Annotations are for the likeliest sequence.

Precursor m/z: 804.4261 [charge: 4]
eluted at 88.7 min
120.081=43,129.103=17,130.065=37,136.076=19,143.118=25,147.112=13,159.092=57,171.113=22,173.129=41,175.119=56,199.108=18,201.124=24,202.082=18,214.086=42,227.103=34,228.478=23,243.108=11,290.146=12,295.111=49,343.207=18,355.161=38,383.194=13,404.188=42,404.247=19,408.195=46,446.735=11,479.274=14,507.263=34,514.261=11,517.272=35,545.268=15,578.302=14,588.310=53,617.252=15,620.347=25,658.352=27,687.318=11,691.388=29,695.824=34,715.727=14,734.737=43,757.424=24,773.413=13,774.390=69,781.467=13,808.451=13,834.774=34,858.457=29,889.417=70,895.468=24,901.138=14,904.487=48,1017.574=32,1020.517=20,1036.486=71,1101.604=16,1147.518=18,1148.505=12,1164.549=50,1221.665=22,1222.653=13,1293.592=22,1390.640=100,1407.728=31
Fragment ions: y1 +R = 175.119, y6^2 = 404.247, y13^2 = 781.467, y19^3 = 715.727, y20^2 +G = 1101.604, y20^3 = 734.737, y23^3 +GQD = 834.774, y24^3 +A = 858.457, y25^3 +Q = 901.138, b2 +AV = 171.113, b4-H2O = 383.194, b14-H2O = 1293.592, a2 = 143.118, imm. Y = 136.076
Candidate sequences:
1. AVETLQAGQDGPGSQVDTLLRGVDSLLYRR (90%)
Backbone bonds with an ion: 9 of 29
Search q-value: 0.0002
Protein match: FLYWCH-type zinc finger-containing protein 1 (FLYWCH1, Q4VC44)
Measured neutral mass: 3213.675 Da
Residues the ladder does not order: A1-V2, E3-L5, G8-D10, P12-D17, T18-D24, S25-R29
Apparently also in the isolation window: FM(ox)LVLASNQPEQFDWAINDR, 3+, precursor 804.05. Ions: y2 = 290.146, b2 = 295.111, y3 = 404.188, b3 = 408.195, b4 = 507.263, y4 = 517.272, y5 = 588.310, b5 = 620.347, b6 = 691.388, y6 = 774.390, y7 = 889.417, b9 = 1020.517, y8 = 1036.486, y9 = 1164.549, y11 = 1390.640

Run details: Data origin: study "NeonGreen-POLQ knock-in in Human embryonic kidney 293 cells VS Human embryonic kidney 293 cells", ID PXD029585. The sample analysed here came from Homo sapiens. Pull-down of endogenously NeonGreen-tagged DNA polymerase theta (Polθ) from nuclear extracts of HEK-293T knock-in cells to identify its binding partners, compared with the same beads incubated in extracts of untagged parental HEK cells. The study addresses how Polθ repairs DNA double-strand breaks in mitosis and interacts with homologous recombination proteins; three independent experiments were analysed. Proteins were subjected to digestion with trypsin. Run on Orbitrap Exploris 480, fragmented with HCD.